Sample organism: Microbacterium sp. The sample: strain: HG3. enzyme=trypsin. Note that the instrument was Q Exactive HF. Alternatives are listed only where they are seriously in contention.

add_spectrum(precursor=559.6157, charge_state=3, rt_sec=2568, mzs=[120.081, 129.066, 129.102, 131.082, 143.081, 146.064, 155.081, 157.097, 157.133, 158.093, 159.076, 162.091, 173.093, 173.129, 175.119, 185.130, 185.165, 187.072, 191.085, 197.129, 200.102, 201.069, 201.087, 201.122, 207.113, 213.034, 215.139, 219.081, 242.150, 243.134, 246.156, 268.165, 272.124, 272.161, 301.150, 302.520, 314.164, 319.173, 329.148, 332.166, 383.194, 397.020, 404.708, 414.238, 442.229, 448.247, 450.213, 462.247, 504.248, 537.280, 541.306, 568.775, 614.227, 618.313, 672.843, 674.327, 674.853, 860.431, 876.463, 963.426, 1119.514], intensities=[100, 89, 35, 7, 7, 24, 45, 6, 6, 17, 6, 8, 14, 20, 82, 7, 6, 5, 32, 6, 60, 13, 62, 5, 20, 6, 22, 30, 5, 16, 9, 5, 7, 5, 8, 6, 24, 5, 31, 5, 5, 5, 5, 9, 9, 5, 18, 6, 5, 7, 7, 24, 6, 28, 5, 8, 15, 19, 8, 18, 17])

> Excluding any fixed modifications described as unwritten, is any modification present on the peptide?
None to report.

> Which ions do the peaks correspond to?
* 175.119 = y1
* 537.280 = y5
* 404.708 = y7^2
* 568.775 = y11^2
* 618.313 = y12^2
* 674.853 = y13^2
* 129.066 = b2
* 200.102 = b3
* 329.148 = b4
* 442.229 = b5
* 541.306 = b6
* 158.093 = y1-NH3
* 462.247 = y4-H2O
* 963.426 = y9-NH3
* 1119.514 = y11-NH3
* 301.150 = a4
* 414.238 = a5
* 129.102 = internal VG-CO
* 131.082 = internal SA-CO
* 143.081 = internal AA
* 157.097 = internal VG
* 159.076 = internal SA
* 173.093 = internal AE-CO
* 201.087 = internal AE
* 215.139 = internal EL-CO
* 243.134 = internal EL
* 272.124 = internal AAE
* 120.081 = imm(F)

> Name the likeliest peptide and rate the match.
GAAELVGVGDDRGSAFR
Probability correct: 0.99
Looks chimeric with: MSIAAGERPLAEMGSR (3+, m/z 559.28): b2 219.081, y3 319.173, b3 332.166, y4 450.213, y8 860.431